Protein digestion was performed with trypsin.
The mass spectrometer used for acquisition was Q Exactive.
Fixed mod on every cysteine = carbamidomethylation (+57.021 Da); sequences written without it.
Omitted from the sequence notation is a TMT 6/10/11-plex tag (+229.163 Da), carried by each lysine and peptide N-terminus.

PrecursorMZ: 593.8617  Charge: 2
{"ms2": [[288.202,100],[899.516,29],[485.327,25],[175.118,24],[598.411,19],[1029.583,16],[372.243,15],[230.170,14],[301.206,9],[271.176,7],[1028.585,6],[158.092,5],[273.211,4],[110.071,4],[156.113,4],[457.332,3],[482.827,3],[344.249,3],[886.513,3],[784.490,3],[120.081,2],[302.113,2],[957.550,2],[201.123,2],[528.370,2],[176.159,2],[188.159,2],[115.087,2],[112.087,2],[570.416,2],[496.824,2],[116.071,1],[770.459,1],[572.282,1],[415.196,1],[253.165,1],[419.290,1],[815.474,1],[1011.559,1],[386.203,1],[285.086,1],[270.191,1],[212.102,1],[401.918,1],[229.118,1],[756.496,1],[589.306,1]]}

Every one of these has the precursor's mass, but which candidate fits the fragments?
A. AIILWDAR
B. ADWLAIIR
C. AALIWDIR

Candidate C.

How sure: 99%
Peak identities: 112.087 imm(R-NH3), 158.092 y1-NH3+, 175.118 y1+, 201.123 int DI-CO, 229.118 int DI, 230.170 whole tag, 270.191 y2-H2O+, 271.176 y2-NH3+, 273.211 a1+, 288.202 y2+, 301.206 b1+, 302.113 int WD, 344.249 a2+, 372.243 b2+, 386.203 y3-NH3+, 415.196 int IWD, 457.332 a3+, 485.327 b3+, 570.416 a4+, 572.282 y4-NH3+, 589.306 y4+, 598.411 b4+, 756.496 a5+, 784.490 b5+, 815.474 y6+, 886.513 y7+, 899.516 b6+